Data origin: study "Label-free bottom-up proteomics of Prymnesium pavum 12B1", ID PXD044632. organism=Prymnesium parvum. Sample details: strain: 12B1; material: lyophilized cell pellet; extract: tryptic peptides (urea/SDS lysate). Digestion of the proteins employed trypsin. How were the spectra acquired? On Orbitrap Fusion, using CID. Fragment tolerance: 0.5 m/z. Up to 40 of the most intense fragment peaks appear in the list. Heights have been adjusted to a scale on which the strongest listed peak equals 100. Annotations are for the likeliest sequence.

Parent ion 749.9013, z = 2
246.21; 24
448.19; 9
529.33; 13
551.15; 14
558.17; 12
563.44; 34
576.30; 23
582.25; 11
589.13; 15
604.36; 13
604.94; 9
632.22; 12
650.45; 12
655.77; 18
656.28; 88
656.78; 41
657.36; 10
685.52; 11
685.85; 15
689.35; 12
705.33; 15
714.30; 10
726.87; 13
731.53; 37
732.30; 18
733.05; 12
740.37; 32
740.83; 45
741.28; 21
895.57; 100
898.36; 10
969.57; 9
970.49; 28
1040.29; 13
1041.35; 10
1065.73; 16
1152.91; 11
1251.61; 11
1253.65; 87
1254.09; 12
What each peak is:
| m/z | ion |
|---|---|
| 246.21 | y2 +VK |
| 529.33 | y5 +PAD |
| 685.52 | y6 +R |
| 895.57 | y8 +PI |
| 1065.73 | y10 +GI |
| 1152.91 | y11 +S |
| 1251.61 | y12 +V |
| 604.36 | b6 |
| 970.49 | b9 +PIR |
| 1253.65 | b12 +PAD |
| 576.30 | a6 |
| 740.83 | precursor-H2O^2 |
Potential peptides:
#1 SC[+57.0215]VSGIPIRPADVK, confident, 98%
Modifications: carbamidomethylation on C2 | Elemental formula: C64H111N19O20S | Error: -6.2 ppm | Bond coverage: 7 of 13 | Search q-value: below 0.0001 | Protein match: Uncharacterized protein (AB1Y20_018509, A0AB34JRM8) | Protein's organism: Prymnesium parvum | Order not shown by the fragments: S1-C2, G5-I6, P7-I8, P10-D12, V13-K14